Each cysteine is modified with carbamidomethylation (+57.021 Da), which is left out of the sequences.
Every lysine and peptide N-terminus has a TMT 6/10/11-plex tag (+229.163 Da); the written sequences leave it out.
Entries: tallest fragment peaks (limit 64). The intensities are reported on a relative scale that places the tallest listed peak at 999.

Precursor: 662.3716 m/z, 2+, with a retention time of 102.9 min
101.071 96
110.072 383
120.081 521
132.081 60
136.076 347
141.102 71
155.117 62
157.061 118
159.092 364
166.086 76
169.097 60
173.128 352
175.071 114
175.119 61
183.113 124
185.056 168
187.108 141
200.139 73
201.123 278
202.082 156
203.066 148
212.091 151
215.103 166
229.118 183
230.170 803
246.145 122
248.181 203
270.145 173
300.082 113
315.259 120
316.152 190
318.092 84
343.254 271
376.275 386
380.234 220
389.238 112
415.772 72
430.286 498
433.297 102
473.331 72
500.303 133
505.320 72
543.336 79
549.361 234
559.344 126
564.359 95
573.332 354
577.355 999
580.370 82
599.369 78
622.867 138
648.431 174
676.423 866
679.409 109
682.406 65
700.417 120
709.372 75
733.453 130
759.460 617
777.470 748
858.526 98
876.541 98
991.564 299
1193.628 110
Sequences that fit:
1. LSFVTVDSNL (confidence 0.99)
PTMs: only the fixed ones
Error: +0.1 ppm
Bond coverage: 8 of 9
Neutral mass: 1322.729 Da
Cleavage: one end was not made by the enzyme
Order not fixed by the main ion series: N9-L10
Matched peaks:
b3 577.355
b4 676.423
tag ion 230.170
b5 777.470
b5-18 759.460
imm F 120.081
b2 430.286
internal VT-28 173.128
b7 991.564
internal VT 201.123
b1 343.254
a3 549.361
y3-17 316.152
y2-17 229.118
a4 648.431
internal DS-18 185.056
internal VD 215.103
internal SN 202.082
internal DS 203.066
internal VD-28 187.108
b3-18 559.344
internal VT-18 183.113
y2 246.145
a1 315.259
internal DS-28 175.071
b6-18 858.526
b6 876.541

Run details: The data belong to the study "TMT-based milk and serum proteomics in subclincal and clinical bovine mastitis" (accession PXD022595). The sample derives from Bos taurus. Naturally occurring bovine mastitis was studied by quantifying milk and serum proteome changes in healthy cows, cows with subclinical mastitis and cows with clinical mastitis. Samples from individual cows were TMT sixplex labelled together with a pooled internal standard and analysed by shotgun LC-MS/MS; these runs are the serum sets. Sample details: material: serum. Enzyme used for proteolysis: trypsin. Spectra from Q Exactive.